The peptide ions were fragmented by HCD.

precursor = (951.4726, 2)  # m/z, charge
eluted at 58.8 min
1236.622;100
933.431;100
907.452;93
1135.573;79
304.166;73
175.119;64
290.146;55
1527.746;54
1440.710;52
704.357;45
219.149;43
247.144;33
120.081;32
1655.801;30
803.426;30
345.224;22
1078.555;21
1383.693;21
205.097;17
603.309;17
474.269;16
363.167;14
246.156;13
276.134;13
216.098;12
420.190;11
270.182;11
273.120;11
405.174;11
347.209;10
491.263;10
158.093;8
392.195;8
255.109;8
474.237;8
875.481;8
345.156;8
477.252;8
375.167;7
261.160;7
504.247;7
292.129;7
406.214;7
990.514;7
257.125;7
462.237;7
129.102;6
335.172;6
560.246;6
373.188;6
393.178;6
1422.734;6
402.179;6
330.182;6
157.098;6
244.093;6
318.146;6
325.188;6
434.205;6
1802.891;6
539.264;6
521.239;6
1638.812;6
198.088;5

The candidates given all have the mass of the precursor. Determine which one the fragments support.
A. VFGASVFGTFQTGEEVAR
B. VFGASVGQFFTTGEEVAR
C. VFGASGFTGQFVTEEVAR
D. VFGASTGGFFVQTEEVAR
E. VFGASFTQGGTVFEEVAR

C, peptide VFGASGFTGQFVTEEVAR.

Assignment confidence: 0.99
Peak identities: Imm-F 120.081; y1-NH3 158.093; y1 175.119; GAS-H2O internal 198.088; FG internal 205.097; GAS internal 216.098; a2 219.149; y2 246.156; b2 247.144; GASG internal 273.120; QF internal 276.134; SGF internal 292.129; b3 304.166; y3 345.224; FGAS internal 363.167; SGFT internal 393.178; FTGQ internal 434.205; b5 462.237; y4 474.269; y5 603.309; y6 704.357; y7 803.426; y9 1078.555; y10 1135.573; y11 1236.622; y12 1383.693; y13 1440.710; y14 1527.746; y16 1655.801